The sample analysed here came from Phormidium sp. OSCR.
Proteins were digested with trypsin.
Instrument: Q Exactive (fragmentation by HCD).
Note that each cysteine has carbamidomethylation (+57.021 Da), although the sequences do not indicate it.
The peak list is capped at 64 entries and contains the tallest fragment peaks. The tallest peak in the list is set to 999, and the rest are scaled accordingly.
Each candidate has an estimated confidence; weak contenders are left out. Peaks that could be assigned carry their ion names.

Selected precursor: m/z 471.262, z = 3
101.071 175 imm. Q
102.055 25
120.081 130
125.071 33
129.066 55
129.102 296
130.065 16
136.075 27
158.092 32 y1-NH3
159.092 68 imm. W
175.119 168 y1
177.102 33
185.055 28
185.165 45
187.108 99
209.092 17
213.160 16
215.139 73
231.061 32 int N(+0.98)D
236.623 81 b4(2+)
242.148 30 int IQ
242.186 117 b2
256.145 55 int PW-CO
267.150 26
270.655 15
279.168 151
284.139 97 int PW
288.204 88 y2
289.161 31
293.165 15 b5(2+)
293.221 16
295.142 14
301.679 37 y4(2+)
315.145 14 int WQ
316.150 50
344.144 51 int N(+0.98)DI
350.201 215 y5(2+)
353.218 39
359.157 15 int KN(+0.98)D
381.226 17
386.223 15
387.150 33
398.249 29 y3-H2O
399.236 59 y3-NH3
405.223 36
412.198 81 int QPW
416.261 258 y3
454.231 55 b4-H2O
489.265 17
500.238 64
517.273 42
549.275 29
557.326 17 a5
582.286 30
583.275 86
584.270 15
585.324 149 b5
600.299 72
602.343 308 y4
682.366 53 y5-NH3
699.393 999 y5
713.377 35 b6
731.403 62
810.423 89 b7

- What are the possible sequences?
  LKN(+0.98)DIQPWQLR (0.95)